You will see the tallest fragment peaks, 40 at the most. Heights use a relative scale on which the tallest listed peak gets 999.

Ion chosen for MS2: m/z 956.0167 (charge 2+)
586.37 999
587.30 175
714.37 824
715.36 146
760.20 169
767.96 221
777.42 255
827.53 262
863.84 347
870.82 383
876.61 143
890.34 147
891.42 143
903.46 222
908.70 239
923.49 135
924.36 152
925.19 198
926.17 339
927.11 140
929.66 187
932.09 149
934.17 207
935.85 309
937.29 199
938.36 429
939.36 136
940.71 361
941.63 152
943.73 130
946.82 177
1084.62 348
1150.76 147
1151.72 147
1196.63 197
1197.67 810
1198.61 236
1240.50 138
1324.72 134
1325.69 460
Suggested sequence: EVQ[Deamidated]LVETGGGLIQPGGSLR [0.50]
Assigned peaks: y6 (586.37), y7 (714.37), b12 (1197.67), b13 (1325.69), y9 (940.71), b11 (1084.62), y8 (827.53), y16^2 (777.42), b12 isotope (1198.61), y6 isotope (587.30), y9 isotope (941.63), y7 isotope (715.36), y14-17 (1324.72)

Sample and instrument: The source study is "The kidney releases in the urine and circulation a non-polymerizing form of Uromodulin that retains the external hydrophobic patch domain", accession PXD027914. The sample originates from Homo sapiens. Sample details: method: Orbitrap Fusion Lumos, trypsin digest, CID. Cleaved with trypsin. For these spectra the fragmentation method was CID. The fragment scans are low resolution (about ±0.5 m/z).